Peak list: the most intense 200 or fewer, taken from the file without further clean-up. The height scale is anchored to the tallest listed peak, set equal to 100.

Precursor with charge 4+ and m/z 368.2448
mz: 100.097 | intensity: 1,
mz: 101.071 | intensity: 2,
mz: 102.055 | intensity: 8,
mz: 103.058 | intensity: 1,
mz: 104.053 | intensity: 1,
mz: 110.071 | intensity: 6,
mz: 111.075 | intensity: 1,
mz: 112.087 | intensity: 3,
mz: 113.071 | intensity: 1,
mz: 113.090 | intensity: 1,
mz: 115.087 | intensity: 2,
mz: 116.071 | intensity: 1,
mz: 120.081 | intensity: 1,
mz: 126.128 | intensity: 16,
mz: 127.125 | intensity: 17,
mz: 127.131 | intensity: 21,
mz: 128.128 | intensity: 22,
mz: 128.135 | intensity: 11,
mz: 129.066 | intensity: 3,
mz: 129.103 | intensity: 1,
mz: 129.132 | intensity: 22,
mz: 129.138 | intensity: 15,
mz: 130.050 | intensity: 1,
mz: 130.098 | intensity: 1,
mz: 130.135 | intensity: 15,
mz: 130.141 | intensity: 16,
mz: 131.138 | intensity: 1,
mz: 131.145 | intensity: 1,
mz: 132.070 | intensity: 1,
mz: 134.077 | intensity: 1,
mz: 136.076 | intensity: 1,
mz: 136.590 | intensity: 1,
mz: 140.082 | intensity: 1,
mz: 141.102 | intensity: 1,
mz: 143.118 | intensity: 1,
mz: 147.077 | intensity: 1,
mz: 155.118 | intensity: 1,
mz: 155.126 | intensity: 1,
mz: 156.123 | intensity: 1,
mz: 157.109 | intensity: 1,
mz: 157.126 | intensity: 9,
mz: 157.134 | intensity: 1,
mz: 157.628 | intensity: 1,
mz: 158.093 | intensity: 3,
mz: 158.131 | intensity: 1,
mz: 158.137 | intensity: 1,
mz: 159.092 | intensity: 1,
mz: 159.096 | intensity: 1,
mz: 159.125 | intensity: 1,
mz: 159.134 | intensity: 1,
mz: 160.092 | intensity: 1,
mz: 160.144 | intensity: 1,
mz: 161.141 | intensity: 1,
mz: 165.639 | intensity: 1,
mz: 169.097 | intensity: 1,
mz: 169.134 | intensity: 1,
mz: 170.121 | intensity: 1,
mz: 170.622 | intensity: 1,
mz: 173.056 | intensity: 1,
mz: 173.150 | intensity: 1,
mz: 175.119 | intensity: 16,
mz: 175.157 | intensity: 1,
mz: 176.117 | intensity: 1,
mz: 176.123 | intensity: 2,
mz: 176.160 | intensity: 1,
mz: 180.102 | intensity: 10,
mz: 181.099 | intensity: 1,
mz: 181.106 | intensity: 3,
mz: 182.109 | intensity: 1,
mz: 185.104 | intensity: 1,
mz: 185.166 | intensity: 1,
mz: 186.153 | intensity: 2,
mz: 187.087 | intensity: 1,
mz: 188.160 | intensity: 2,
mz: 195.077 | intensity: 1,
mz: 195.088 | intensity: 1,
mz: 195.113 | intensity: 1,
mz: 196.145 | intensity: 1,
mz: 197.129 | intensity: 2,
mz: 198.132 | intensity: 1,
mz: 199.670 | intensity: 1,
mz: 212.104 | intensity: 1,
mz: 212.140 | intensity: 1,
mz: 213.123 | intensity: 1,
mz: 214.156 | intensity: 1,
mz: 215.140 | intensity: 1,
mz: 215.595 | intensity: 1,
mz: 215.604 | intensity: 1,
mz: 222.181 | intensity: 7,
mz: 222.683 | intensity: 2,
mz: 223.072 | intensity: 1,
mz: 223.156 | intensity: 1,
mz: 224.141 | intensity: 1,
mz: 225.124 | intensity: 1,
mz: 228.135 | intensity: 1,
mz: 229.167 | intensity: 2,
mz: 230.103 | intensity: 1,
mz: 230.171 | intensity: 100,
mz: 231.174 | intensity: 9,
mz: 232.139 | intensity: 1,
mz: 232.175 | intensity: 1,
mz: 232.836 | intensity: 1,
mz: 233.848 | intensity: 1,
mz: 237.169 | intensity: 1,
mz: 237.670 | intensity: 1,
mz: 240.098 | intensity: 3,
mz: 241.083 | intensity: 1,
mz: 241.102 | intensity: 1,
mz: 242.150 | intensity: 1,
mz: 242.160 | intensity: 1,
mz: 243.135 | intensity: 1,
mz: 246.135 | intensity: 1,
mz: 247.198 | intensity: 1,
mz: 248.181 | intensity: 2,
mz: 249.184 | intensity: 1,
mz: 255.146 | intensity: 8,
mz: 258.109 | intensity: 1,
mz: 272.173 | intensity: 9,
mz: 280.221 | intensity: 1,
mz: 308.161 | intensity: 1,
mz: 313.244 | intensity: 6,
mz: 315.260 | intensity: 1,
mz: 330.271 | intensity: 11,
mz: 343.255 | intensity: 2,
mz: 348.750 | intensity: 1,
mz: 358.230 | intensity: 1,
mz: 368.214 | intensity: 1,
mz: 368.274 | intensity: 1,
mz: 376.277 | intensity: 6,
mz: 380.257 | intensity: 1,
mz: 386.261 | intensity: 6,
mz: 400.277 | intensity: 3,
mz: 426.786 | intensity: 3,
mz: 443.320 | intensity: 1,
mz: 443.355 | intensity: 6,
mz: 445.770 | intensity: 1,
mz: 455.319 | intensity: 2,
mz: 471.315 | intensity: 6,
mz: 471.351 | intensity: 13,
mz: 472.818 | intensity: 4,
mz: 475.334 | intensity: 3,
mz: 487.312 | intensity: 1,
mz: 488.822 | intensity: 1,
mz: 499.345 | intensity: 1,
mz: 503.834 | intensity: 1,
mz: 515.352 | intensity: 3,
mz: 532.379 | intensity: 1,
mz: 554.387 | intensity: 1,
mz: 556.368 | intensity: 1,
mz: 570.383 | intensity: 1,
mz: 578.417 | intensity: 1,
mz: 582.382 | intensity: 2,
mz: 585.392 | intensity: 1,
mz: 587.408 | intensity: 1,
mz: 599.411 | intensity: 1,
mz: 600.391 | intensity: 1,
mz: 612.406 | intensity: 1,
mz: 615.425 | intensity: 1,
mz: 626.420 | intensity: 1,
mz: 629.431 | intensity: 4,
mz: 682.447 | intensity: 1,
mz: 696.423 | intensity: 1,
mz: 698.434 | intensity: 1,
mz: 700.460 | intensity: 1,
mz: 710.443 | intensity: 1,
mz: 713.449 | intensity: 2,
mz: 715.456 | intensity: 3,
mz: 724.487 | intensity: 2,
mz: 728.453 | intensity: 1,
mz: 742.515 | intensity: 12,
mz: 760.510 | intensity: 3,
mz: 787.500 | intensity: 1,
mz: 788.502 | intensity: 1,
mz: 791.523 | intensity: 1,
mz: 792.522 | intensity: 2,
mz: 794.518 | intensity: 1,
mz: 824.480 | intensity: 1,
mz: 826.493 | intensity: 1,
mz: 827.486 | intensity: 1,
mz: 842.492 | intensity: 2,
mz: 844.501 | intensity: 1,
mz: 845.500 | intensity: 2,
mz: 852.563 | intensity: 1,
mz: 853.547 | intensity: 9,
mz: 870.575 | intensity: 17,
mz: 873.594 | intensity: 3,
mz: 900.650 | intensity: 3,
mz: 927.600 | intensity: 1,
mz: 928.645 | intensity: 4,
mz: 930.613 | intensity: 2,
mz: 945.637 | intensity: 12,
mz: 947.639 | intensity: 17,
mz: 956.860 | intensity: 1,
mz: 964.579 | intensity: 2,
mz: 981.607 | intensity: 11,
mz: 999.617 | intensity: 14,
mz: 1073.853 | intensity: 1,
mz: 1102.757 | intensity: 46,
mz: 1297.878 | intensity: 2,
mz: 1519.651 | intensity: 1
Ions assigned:
Q immonium 101.071
R-NH3 immonium 112.087
R-NH3 immonium isotope 113.090
tag reporter 126.128
tag reporter 127.125
tag reporter 127.131
tag reporter 128.128
tag reporter 128.135
tag reporter 129.132
tag reporter 129.138
tag reporter 130.135
tag reporter 130.141
tag reporter 131.138
tag reporter 131.145
y1-H2O+ 157.109
y1-NH3+ 158.093
y1+ 175.119
y1+ isotope 176.123
cleaved tag 230.171
cleaved tag isotope 231.174
cleaved tag 2nd isotope 232.175
b2+ 386.261
b3+ 487.312
y2-NH3+ 515.352
y2+ 532.379
b4-H2O+ 582.382
b4+ 600.391
a5+ 700.460
b5-H2O+ 710.443
b5+ 728.453
y4+ 742.515
y5-NH3+ 853.547
y5+ 870.575
Top candidate: [TMT6plex]-GVTIQPLK[TMT6plex]R
Est. probability: 90%
Chemical formula: C61[13C]8H122N16[15N]2O16; Theoretical neutral mass: 1468.9495 Da; Error: +0.4 ppm; Matched intensity: 50%; Bond coverage: 6 of 8; Order taken from the database: G1-V2, P6-L7

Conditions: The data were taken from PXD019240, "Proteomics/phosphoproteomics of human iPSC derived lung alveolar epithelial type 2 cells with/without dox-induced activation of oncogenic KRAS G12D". The material is from Homo sapiens. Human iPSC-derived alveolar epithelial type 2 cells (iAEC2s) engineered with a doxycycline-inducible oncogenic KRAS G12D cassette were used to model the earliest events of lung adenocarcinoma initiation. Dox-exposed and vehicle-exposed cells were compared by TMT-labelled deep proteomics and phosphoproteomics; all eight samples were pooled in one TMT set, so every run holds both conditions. Sample details: strain: iPSC line with NKX2-1 GFP and SFTPC tdTomato reporters; material: iPSC-derived alveolar epithelial type 2 cells; genotype: doxycycline-inducible KRAS G12D in AAVS1; extract: whole proteome; tmt mix: doxycycline vs vehicle. Enzyme used for proteolysis: trypsin. The mass spectrometer was Q Exactive HF-X. Processing: isotope clusters collapsed and converted to charge 1; other peaks left as measured.